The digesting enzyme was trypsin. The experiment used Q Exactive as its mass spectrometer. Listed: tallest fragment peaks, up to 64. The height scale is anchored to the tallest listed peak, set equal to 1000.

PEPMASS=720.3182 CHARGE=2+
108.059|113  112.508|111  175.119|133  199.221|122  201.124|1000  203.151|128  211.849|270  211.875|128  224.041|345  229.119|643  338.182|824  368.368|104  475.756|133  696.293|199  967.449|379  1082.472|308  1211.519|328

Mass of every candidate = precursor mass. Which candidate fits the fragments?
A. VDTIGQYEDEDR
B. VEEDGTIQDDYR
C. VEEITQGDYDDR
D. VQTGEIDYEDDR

Answer: B
b and y ions with a match: 1 for A, 7 for B, 4 for C and 1 for D.

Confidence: firm
Fragment assignments: y1 at 175.119, y2 at 338.182, y5 at 696.293, y8 at 967.449, y9 at 1082.472, y10 at 1211.519, b2 at 229.119, a2 at 201.124